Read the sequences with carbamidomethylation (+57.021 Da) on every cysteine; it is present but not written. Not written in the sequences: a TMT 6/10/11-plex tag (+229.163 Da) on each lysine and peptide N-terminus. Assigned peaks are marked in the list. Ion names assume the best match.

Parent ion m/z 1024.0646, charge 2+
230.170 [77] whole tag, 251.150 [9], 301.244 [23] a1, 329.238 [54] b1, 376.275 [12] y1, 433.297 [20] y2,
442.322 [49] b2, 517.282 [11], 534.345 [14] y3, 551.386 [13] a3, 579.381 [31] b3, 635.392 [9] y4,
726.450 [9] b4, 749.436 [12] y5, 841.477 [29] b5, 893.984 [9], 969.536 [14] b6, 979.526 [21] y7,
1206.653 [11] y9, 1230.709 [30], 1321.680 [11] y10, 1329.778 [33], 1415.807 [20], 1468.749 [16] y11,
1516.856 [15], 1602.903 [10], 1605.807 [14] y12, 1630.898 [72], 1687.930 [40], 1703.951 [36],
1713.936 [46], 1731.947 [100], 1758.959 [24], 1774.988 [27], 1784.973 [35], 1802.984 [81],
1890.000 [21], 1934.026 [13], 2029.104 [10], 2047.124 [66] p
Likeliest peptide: VLHFDQVTENTTGK (confident, 99%)
Calculated monoisotopic mass: 2046.1151 Da; Mass error: -0.2 ppm; Share of listed intensity explained: 44%; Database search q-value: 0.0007; Observed mass: 2046.115 Da

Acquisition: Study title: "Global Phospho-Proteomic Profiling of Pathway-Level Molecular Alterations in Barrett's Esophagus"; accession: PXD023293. The sample under study is from Homo sapiens. Sample conditions: material: esophageal biopsy; multiplexed: Barrett's esophagus, paired adjacent normal and non-Barrett's control biopsies. The enzyme used for digestion was trypsin. Instrument of acquisition: Q Exactive HF-X. Charge deconvolution was applied to those fragments whose charge was readable.